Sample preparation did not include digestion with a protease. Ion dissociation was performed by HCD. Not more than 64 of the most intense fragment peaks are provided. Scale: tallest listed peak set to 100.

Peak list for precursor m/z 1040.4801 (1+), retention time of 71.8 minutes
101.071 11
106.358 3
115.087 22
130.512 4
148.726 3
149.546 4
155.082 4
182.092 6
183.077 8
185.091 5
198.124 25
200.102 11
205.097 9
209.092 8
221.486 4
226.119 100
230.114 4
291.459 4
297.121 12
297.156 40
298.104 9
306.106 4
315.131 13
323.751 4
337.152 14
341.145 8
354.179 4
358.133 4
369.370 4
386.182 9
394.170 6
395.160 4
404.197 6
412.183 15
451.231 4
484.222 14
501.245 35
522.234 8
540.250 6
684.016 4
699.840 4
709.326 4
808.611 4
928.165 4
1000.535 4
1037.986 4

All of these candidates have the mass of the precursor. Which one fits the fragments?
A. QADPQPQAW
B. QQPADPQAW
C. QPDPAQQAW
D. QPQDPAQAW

A, that is, QADPQPQAW.

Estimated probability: 0.99
Fragment matches:
- 297.156: int. PQA
- 501.245: y4
- 412.183: b4
- 484.222: y4-NH3
- 315.131: b3
- 101.071: a1
- 200.102: b2
- 205.097: y1
- 386.182: y3-H2O
- 341.145: int. DPQ
- 522.234: b5-H2O
- 540.250: b5
- 394.170: b4-H2O
- 404.197: y3
- 451.231: int. PQPQ
- 354.179: int. QPQ
- 395.160: b4-NH3
- 709.326: y6-NH3